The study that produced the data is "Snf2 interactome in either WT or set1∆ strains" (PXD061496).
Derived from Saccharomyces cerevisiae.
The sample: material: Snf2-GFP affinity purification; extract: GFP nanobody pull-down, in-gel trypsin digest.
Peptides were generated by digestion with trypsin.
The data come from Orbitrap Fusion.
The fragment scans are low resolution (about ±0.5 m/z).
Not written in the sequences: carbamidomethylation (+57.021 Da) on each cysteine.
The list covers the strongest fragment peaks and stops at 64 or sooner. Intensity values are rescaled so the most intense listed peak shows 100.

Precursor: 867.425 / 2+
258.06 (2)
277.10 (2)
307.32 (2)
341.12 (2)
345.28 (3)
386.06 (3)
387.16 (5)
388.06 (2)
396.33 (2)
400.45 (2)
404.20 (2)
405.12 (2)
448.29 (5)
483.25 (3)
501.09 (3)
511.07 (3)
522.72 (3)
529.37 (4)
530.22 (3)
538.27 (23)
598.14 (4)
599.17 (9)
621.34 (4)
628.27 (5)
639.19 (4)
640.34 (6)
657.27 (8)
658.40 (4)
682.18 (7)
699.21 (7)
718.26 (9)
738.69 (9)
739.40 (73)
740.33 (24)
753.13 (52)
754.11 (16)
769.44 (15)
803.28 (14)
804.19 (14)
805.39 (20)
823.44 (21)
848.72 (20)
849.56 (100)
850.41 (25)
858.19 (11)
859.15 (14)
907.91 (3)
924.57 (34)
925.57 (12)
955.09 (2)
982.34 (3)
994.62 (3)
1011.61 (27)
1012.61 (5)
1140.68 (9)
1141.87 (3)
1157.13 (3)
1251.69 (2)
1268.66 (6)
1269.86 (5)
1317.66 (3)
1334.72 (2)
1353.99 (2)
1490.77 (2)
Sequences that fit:
- NTSYQESPGLQERPK: 99%
Mods: none; Theoretical neutral mass: 1732.8380 Da; Share of listed intensity explained: 21%; Backbone bonds with an ion: 8 of 14; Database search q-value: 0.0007; Neutral mass: 1732.835 Da; Order taken from the database: N1-Y4, P8-L10, P14-K15
Identified fragments: 400.45 = y3, 448.29 = b4-H2O, 529.37 = y4, 640.34 = y5-NH3, 657.27 = y5, 658.40 = y5 isotope, 858.19 = parent-H2O++, 924.57 = y8, 925.57 = y8 isotope, 994.62 = y9-NH3, 1011.61 = y9, 1012.61 = y9 isotope, 1140.68 = y10, 1141.87 = y10 isotope, 1251.69 = y11-NH3, 1268.66 = y11, 1317.66 = b12-NH3, 1334.72 = b12, 1490.77 = b13